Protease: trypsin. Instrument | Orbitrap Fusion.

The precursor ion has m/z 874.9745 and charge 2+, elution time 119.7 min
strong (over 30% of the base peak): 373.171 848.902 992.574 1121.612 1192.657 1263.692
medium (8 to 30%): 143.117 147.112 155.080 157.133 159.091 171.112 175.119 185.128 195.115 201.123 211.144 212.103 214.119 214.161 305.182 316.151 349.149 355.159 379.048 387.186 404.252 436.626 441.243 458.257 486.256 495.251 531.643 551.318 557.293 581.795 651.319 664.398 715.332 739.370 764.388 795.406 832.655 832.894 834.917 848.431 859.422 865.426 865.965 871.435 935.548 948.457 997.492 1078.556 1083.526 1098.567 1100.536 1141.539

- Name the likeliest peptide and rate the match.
    AVSDIAAEGGTILFVGTK: 99%

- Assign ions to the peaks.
  - 147.112: y1
- 305.182: y3
- 404.252: y4
- 551.318: y5
- 664.398: y6
- 935.548: y9
- 992.574: y10
- 1121.612: y11
- 1192.657: y12
- 1263.692: y13
- 171.112: b2
- 373.171: b4
- 486.256: b5
- 557.293: b6
- 355.159: b4-H2O
- 739.370: b8-H2O
- 143.117: a2
- 458.257: a5
- 865.965: prec-H2O(2+)
- 157.133: internal-IA-CO
- 185.128: internal-IA
- 316.151: internal-SDI
- 387.186: internal-SDIA

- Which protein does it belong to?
  Small ribosomal subunit protein uS2 (rpsB, A0A3E2VI30, Enterocloster citroniae), residues 56 to 73; it is shared, with other genes numbering 1.

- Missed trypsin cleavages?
  No missed cleavages.

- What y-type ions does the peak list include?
  y1, y3, y4, y5, y6, y9, y10, y11, y12 and y13.

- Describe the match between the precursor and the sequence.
  Calculated m/z 874.9751 implies an error of -0.7 ppm.